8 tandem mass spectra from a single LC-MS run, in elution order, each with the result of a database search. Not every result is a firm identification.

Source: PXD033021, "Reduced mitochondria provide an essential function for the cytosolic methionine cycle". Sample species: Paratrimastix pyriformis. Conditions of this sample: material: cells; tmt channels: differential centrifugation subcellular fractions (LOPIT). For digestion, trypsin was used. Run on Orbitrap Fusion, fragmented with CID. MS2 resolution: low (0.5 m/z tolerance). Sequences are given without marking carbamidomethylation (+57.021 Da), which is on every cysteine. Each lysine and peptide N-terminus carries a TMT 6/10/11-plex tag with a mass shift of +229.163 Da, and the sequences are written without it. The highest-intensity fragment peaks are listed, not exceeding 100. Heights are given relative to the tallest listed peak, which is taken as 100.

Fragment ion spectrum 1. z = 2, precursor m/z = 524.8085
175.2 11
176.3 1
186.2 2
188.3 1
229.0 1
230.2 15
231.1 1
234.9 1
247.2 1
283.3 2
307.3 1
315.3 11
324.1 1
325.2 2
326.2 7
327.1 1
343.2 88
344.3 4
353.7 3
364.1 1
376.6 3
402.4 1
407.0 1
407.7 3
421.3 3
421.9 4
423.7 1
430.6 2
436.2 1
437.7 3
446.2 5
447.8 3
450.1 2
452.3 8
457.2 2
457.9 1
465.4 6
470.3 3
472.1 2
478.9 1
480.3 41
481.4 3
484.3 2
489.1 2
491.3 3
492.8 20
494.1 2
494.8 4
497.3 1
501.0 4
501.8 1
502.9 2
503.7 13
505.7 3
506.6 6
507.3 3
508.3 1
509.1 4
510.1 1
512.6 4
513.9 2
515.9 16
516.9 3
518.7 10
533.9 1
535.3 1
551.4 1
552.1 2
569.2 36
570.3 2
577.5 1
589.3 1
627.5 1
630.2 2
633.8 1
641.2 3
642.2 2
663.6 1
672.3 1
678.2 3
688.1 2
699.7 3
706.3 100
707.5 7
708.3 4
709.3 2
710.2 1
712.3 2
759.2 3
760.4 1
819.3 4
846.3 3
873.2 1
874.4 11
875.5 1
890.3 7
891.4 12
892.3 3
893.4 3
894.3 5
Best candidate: LHPEPAR
Certainty: fair, 65%
Fragment assignments: 175.2 (y1); 569.2 (y5); 706.3 (y6); 480.3 (b2); 874.4 (b6); 325.2 (y3-H2O); 326.2 (y3-NH3); 315.3 (a1); 452.3 (a2); 343.2 (y3 or b1); 515.9 (parent-H2O++); 481.4 (b2 isotope); 570.3 (y5 isotope); 707.5 (y6 isotope); 875.5 (b6 isotope)

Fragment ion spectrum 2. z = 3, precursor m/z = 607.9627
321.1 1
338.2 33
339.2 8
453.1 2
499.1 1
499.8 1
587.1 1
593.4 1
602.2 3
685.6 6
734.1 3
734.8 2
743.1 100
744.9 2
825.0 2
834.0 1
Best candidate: RFPTHEQEDDYR
Certainty: good, 85%
Intensity explained: 84% | Bonds covered: 2 of 11 | From protein: Auxin transport protein BIG (PAPYR_8637, A0ABQ8UET3) | Taxon: Paratrimastix pyriformis
Fragment assignments: 338.2 (y2); 685.6 (b9++); 743.1 (b10++); 734.1 (b10-H2O++)

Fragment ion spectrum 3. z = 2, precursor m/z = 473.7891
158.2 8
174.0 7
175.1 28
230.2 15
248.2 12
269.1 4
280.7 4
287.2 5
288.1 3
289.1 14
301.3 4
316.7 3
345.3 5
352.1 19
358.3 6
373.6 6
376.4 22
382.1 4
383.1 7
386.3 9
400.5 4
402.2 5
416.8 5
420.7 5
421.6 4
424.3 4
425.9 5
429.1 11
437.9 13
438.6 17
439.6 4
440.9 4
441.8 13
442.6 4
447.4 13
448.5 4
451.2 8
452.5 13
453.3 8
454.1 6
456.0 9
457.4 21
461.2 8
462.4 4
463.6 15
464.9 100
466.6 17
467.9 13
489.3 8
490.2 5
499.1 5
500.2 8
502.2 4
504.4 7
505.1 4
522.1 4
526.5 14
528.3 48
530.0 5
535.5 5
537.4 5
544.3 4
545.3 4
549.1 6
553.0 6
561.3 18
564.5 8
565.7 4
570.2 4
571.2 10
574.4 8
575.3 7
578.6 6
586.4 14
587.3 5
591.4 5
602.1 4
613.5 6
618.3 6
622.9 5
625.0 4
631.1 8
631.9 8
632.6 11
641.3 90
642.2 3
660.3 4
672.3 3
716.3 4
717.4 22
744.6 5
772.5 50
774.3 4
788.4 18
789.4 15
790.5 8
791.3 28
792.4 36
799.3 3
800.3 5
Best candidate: GVAALMR
Certainty: fair, 80%
Fragment assignments: 175.1 (y1); 561.3 (y5); 287.2 (b1); 386.3 (b2); 457.4 (b3); 528.3 (b4); 641.3 (b5); 772.5 (b6); 289.1 (y2-NH3); 402.2 (y3-NH3); 544.3 (y5-NH3); 358.3 (a2); 464.9 (parent-H2O++); 642.2 (b5 isotope)

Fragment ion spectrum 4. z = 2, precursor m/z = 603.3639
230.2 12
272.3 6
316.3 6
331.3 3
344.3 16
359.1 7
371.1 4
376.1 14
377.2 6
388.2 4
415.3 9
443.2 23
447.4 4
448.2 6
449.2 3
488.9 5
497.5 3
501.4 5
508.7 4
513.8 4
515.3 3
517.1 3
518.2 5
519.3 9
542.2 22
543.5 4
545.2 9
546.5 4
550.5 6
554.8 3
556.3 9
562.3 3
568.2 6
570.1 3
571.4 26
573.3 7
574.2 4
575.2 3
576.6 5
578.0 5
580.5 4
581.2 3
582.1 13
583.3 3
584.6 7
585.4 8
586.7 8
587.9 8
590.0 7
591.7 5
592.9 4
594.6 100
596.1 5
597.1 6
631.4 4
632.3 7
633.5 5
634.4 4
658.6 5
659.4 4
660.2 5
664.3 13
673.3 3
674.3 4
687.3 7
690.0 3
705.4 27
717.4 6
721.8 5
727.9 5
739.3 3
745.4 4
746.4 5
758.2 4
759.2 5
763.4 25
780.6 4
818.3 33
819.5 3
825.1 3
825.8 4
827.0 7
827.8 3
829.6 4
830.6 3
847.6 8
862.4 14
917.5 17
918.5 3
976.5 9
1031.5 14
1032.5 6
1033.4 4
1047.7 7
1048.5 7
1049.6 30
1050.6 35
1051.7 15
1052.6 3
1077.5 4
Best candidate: NVVYLVNR
Certainty: good, 95%
Intensity explained: 40% | Bonds covered: 7 of 7 | From protein: RNA polymerase II-associated protein 3 (PAPYR_7900, A0ABQ8UDA9) | Taxon: Paratrimastix pyriformis
Fragment assignments: 388.2 (y3); 664.3 (y5); 763.4 (y6); 862.4 (y7); 344.3 (b1); 443.2 (b2); 542.2 (b3); 705.4 (b4); 818.3 (b5); 917.5 (b6); 1031.5 (b7); 371.1 (y3-NH3); 687.3 (b4-H2O); 415.3 (a2); 594.6 (parent-H2O++); 819.5 (b5 isotope); 918.5 (b6 isotope); 1032.5 (b7 isotope)

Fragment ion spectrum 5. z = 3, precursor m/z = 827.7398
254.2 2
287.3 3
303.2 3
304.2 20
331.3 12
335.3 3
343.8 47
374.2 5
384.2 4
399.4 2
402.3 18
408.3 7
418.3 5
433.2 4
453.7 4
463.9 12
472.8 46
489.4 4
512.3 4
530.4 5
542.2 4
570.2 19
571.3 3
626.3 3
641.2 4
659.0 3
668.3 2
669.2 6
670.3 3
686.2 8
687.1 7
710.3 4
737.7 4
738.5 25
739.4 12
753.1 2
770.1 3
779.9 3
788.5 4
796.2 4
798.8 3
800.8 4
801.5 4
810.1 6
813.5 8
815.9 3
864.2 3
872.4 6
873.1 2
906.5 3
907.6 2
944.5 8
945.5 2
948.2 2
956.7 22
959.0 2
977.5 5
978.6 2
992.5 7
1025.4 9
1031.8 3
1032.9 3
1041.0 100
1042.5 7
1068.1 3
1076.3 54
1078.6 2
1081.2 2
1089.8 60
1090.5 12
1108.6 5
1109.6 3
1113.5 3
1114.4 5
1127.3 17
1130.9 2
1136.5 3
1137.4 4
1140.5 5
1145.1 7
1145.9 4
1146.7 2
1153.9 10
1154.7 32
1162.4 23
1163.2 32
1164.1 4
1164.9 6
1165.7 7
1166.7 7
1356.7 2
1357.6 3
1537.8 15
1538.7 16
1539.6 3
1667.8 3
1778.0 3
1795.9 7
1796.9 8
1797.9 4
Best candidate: none found

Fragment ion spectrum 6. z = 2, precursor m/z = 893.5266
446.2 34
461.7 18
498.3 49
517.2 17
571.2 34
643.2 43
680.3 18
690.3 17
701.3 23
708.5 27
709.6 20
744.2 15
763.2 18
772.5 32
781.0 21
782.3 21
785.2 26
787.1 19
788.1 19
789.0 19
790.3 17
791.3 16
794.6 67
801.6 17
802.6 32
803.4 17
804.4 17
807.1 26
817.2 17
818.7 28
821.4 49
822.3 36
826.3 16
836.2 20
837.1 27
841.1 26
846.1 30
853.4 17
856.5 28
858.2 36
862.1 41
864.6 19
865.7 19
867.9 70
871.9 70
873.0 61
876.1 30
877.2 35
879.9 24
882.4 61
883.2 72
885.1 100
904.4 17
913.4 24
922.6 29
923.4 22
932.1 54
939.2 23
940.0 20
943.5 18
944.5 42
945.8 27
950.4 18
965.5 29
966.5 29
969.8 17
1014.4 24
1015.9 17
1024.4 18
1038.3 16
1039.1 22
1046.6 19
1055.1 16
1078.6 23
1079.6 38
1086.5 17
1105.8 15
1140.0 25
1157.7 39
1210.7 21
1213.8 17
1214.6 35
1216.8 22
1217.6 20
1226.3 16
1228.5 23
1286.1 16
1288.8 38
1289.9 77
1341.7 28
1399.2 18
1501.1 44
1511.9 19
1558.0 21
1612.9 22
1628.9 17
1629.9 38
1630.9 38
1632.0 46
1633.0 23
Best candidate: GPNPLLTYQAILTR
Certainty: tentative, 60%
Fragment assignments: 701.3 (y6); 864.6 (y7); 965.5 (y8); 1078.6 (y9); 1288.8 (y11); 498.3 (b3); 708.5 (b5); 821.4 (b6); 922.6 (b7); 1213.8 (b9); 690.3 (b5-H2O)

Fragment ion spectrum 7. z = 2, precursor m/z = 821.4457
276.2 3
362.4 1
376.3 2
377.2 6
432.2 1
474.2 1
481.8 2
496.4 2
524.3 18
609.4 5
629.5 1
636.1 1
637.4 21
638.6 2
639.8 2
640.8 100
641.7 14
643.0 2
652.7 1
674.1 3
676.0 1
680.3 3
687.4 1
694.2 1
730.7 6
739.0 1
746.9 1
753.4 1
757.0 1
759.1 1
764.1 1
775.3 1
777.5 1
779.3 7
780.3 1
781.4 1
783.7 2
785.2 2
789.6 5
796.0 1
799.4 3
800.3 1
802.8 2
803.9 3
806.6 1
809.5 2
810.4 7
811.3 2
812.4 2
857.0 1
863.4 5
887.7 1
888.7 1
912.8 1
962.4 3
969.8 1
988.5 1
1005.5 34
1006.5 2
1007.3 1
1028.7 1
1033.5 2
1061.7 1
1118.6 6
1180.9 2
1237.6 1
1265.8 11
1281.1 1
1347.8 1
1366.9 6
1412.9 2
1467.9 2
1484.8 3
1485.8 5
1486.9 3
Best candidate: no reliable match

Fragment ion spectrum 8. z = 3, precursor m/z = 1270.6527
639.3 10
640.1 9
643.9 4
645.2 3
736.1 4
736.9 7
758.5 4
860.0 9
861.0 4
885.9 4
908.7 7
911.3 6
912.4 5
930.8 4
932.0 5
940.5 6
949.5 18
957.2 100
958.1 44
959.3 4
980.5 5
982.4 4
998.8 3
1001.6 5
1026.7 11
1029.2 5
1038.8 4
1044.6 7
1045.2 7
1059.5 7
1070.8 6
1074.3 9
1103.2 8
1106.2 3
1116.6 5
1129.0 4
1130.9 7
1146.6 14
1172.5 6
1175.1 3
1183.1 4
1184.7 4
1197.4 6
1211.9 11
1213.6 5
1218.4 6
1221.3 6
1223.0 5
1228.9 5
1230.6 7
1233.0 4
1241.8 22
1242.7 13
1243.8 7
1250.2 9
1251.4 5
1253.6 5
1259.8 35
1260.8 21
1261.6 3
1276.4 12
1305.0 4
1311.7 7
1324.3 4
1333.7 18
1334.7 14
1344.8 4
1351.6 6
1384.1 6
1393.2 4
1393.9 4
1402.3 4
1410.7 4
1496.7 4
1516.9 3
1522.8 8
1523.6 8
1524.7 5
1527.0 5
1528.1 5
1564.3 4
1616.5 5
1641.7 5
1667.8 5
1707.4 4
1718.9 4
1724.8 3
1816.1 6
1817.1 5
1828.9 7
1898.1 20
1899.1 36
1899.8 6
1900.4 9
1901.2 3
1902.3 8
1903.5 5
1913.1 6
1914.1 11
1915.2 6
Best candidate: IWDISSLTNPPTGSQAPPPPNVATLDCLGGSYVR
Certainty: good, 90%
Intensity explained: 31% | Bonds covered: 7 of 33 | From protein: Transcription factor unc-37 (PAPYR_10714, A0ABQ8U5E3) | Taxon: Paratrimastix pyriformis
Fragment assignments: 1311.7 (y12); 1410.7 (y13); 1718.9 (y16); 860.0 (y16++); 1816.1 (y17); 908.7 (y17++); 1913.1 (y18); 957.2 (y18++); 1276.4 (y25++); 1044.6 (b7); 1259.8 (b9); 1898.1 (b16); 1250.2 (b22++); 1026.7 (y9 or b7-H2O); 1260.8 (b9 isotope); 1817.1 (y17 isotope)